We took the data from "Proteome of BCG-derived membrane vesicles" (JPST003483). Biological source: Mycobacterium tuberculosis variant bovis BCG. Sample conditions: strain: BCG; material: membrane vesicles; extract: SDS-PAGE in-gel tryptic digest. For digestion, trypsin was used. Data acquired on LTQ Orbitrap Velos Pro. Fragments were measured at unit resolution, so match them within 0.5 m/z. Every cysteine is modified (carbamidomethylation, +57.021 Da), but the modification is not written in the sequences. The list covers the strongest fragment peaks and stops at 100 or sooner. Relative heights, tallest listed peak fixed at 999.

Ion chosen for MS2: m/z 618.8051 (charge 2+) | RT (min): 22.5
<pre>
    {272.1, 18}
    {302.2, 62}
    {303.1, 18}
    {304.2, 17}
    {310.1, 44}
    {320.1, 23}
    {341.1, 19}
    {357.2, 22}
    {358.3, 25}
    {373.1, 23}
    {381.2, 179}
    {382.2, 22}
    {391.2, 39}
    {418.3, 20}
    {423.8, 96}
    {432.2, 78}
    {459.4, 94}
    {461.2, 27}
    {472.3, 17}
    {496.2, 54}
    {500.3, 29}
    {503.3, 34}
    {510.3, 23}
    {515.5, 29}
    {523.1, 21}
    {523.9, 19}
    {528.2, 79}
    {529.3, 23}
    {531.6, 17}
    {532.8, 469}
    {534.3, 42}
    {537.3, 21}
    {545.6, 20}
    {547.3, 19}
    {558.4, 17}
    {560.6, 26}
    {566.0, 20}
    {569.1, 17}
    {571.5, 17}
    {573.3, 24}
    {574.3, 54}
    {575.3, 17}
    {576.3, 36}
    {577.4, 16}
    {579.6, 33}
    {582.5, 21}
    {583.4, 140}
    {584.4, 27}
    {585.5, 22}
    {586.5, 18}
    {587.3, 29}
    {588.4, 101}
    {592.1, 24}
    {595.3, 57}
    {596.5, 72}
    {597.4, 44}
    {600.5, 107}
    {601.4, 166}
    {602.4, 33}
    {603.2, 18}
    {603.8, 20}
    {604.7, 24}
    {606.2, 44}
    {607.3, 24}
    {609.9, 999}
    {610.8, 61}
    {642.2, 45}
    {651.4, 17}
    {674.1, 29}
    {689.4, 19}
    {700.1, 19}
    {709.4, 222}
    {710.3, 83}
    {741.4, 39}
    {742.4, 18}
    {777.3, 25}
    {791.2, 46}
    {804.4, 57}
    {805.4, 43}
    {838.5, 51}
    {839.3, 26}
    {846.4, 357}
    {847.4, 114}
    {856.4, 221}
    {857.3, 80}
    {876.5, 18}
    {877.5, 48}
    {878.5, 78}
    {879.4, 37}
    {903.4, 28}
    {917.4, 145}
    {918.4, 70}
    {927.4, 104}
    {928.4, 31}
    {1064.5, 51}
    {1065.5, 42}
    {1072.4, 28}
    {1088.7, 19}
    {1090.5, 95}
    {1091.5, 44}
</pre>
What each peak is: 302.2 b3-H2O+, 310.1 y2+, 320.1 b3+, 373.1 b4-H2O+, 381.2 y3+, 382.2 y3+ isotope, 391.2 b4+, 423.8 y7++, 459.4 y8++, 496.2 y4+, 510.3 b5-H2O+, 528.2 b5+, 529.3 b5+ isotope, 532.8 y9++, 583.4 y10++, 595.3 y5+, 609.9 precursor-H2O++, 642.2 b6+, 709.4 y6+, 710.3 y6+ isotope, 741.4 b7+, 742.4 b7+ isotope, 846.4 y7+, 847.4 y7+ isotope, 856.4 b8+, 857.3 b8+ isotope, 917.4 y8+, 918.4 y8+ isotope, 927.4 b9+, 928.4 b9+ isotope, 1064.5 y9+, 1065.5 y9+ isotope, 1072.4 b10-H2O+, 1090.5 b10+, 1091.5 b10+ isotope
Call: ATFAHNVDAYK
ID confidence: 99%
Other candidates: none found
Modified residues: none | Chemical formula: C56H81N15O17 | Calculated monoisotopic mass: 1235.5935 Da | Error: +1.7 ppm | Share of listed intensity explained: 66% | Bonds covered: 10 of 10 | Source protein: Trans-acting enoyl reductase (Rv2953, P9WGV5) | Protein's organism: Mycobacterium tuberculosis | Measured neutral mass: 1235.596 Da | Order not fixed by the main ion series: none